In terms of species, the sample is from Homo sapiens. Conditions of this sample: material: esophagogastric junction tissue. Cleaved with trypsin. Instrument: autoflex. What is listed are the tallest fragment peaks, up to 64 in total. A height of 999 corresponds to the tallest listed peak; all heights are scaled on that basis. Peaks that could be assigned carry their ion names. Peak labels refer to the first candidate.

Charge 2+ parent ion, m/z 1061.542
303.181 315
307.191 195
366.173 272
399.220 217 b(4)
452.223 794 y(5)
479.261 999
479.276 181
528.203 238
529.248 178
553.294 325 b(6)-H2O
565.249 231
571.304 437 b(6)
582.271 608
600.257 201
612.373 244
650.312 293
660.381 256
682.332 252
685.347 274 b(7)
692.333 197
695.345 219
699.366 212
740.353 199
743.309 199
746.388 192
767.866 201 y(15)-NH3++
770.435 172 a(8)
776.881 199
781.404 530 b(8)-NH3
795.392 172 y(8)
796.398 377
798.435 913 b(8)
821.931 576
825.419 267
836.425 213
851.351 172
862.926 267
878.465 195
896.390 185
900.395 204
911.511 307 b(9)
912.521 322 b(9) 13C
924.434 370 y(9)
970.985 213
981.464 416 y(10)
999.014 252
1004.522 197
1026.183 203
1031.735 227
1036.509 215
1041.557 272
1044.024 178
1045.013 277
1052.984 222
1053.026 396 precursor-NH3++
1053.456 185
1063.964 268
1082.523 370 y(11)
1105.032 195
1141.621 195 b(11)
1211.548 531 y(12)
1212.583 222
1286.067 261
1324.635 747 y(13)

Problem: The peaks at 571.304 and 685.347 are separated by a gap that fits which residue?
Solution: Measured gap 114.043 versus residue mass 114.043: a match to asparagine (N).

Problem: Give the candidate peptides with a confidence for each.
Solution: VLGETANILETGETLEPAGAH
Confidence: high, 99%
Lower-ranked matches: -